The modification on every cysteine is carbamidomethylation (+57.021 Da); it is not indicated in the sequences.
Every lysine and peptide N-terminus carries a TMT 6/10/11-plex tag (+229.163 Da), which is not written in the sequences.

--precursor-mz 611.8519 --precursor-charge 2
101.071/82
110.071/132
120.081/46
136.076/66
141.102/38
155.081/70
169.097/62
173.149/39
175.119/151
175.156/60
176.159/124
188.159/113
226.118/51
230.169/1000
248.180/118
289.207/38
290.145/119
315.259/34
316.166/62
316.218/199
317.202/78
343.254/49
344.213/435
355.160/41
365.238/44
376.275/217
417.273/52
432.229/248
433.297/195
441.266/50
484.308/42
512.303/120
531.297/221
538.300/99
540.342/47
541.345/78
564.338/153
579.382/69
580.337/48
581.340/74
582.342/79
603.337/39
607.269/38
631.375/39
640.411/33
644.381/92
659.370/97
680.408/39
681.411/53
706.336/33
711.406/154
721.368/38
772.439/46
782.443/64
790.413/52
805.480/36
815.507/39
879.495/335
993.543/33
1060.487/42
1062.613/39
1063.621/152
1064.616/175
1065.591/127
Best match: NPAFMGK, 99%
Precursor error: -4.3 ppm; Bonds covered: 6 of 6; Protein: Threonylcarbamoyladenosine tRNA methylthiotransferase (CDKAL1, Q5VV42); Protein positions: 467-473; Neutral mass: 1221.689 Da; Residues whose order the peaks leave open: none
Assignments:
120.08 → imm F
230.17 → cleaved tag
316.17 → int PAF
316.22 → a1
344.21 → b1
376.28 → y1
433.30 → y2
441.27 → b2
484.31 → a3
512.30 → b3
564.34 → y3
603.34 → parent-NH3^2+
631.38 → a4
659.37 → b4
711.41 → y4
782.44 → y5
790.41 → b5
879.50 → y6

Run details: Sampled organism(s): Homo sapiens. Peptides were produced with trypsin as the protease. Setup: Q Exactive, HCD.